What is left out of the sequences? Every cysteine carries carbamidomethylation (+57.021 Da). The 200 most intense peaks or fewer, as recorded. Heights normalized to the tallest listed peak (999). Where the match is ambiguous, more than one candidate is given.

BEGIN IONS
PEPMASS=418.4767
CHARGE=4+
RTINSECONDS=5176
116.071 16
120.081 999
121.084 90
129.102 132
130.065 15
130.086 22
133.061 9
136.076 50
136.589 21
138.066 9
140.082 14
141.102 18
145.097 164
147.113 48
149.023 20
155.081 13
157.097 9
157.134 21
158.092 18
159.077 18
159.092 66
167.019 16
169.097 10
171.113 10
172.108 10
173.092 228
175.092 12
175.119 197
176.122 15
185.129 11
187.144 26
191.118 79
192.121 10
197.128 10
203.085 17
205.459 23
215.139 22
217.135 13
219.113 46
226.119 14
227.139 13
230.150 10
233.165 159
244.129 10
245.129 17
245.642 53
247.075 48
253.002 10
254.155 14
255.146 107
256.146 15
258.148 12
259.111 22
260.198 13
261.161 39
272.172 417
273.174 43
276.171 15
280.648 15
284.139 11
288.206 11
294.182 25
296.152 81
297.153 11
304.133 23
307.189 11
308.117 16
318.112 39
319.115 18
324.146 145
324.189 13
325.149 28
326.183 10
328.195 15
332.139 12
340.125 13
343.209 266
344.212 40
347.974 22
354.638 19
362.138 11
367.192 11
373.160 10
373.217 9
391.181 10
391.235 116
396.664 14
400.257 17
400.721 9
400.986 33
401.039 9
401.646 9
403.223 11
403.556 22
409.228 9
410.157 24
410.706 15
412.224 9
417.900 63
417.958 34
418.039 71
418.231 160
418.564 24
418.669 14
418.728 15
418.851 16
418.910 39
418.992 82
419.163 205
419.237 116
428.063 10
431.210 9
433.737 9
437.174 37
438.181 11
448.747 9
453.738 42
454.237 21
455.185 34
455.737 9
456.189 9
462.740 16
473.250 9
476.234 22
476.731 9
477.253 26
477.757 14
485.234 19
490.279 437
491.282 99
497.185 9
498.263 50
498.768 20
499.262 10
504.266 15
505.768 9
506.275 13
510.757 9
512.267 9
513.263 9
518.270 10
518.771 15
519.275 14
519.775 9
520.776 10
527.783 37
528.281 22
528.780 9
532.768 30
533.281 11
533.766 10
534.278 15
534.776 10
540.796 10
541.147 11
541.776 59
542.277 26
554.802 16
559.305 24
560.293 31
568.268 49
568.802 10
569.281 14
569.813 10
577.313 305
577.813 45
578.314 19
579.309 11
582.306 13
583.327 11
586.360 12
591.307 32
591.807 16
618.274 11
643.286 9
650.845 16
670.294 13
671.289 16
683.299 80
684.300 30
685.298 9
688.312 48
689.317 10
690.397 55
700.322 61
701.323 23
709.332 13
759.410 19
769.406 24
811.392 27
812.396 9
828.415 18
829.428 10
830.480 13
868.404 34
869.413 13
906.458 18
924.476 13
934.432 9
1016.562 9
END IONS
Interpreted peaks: 175.119 is y1 +R; 272.172 is y2 +P; 136.589 is y2++; 343.209 is y3 +A; 172.108 is y3++; 490.279 is y4 +F; 245.642 is y4++; 324.146 is b2 +HW; 455.185 is b3 +M; 568.268 is b4 +L; 683.299 is b5 +D; 811.392 is b6 +K; 924.476 is b7 +L; 462.740 is b7++; 513.263 is b8++ +T; 541.776 is b9++ +G; 591.307 is b10++ +V; 158.092 is y1-NH3; 255.146 is y2-NH3; 326.183 is y3-NH3; 473.250 is y4-NH3; 437.174 is b3-H2O; 906.458 is b7-H2O; 453.738 is b7-H2O++; 504.266 is b8-H2O++; 532.768 is b9-H2O++; 582.306 is b10-H2O++; 296.152 is a2; 129.102 is int. GV-CO; 141.102 is int. AP-CO; 157.097 is int. GV; 159.077 is int. TG; 169.097 is int. AP; 187.144 is int. LT-CO; 191.118 is int. FA-CO; 197.128 is int. LT-H2O; 215.139 is int. LT; 219.113 is int. FA; 244.129 is int. DK; 400.257 is int. KLTG; 431.210 is int. WML; 120.081 is Imm-F; 159.092 is Imm-W; 121.084 is Imm-F isotope; 176.122 is y1 isotope; 192.121 is int. FA-CO isotope; 273.174 is y2 isotope; 297.153 is a2 isotope; 325.149 is b2 isotope; 344.212 is y3 isotope; 438.181 is b3-H2O isotope; 454.237 is b7-H2O++ isotope; 456.189 is b3 isotope; 491.282 is y4 isotope; 542.277 is b9++ isotope; 591.807 is b10++ isotope; 684.300 is b5 isotope; 685.298 is b5 2nd isotope; 812.396 is b6 isotope
Top candidate: HWMLDKLTGVFAPR (confidence 99%)
Modifications: none
Theoretical neutral mass: 1669.8763 Da
Precursor mass error: +0.9 ppm
Intensity explained: 51%
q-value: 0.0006
Neutral mass: 1669.878 Da
Order not shown by the fragments: H1-W2

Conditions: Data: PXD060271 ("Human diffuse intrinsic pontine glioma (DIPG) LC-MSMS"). Organism: Homo sapiens. Enzyme: trypsin. Instrument: Q Exactive HF (fragmentation by HCD).